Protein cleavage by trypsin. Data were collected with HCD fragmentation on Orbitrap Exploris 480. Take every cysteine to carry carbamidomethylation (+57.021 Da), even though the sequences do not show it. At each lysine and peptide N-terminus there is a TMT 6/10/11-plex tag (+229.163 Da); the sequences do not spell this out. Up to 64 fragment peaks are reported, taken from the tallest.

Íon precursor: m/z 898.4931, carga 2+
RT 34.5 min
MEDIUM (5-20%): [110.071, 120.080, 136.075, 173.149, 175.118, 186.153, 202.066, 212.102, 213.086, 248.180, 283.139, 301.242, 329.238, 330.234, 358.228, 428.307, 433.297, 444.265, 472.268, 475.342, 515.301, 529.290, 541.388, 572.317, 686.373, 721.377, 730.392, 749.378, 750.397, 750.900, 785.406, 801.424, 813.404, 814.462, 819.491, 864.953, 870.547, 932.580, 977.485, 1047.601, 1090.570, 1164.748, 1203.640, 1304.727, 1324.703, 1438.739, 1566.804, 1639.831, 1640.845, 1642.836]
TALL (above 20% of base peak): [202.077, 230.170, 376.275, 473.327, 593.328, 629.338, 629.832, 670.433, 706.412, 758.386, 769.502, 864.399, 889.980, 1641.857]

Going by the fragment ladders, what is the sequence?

Charge 2+ and m/z 898.4931 put the neutral mass of the precursor at 1794.972 Da.

y series (read from the C-terminus; start 19.018, water plus a proton):
y1 376.275: +357.257 = K(+229.16)
y2 433.297: +57.022 = G
y3 593.328: +160.031 = C(+57.02)
y4 706.412: +113.084 = L/I
y5 819.491: +113.079 = L/I
y6 932.580: +113.089 = L/I
y7 1047.601: +115.021 = D
y 1324.703: +277.102 = a gap (could be N + Y, in either order)
y 1438.739: +114.036 = N
Beyond the last y ion, up to the whole peptide (MH+): 357.24 = Q with the terminal +229.16

b series (read from the N-terminus; start 1.007, a proton):
b1 358.228: +357.221 = Q with the terminal +229.16
b2 472.268: +114.040 = N
b3 529.290: +57.022 = G
b5 749.378: +220.088 = a gap (could be G + Y, in either order)
b6 864.399: +115.021 = D
b7 977.485: +113.086 = L/I
b8 1090.570: +113.085 = L/I
b9 1203.640: +113.070 = L/I
From the final b ion to the full peptide (MH+, water subtracted): 574.33 = an unassigned stretch

Sequence with mass gaps: QNG(220.088 Da)DLLLCGK. Mass does not tell L from I, so L stands for either.

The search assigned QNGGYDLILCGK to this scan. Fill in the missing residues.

Gap 220.088 -> GY (220.085)
Whole peptide: calculated 1794.970 Da, measured 1794.972.

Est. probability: 99%
Peak labels: 376.275 -> y1 | 433.297 -> y2 | 593.328 -> y3 | 706.412 -> y4 | 819.491 -> y5 | 932.580 -> y6 | 1047.601 -> y7 | 1324.703 -> y10 | 1438.739 -> y11 | 358.228 -> b1 | 472.268 -> b2 | 529.290 -> b3 | 749.378 -> b5 | 864.399 -> b6 | 977.485 -> b7 | 1090.570 -> b8 | 1203.640 -> b9 | 515.301 -> y7-H2O^2 | 330.234 -> a1 | 721.377 -> a5 | 889.980 -> parent-NH3^2 | 136.075 -> immonium Y | 230.170 -> whole tag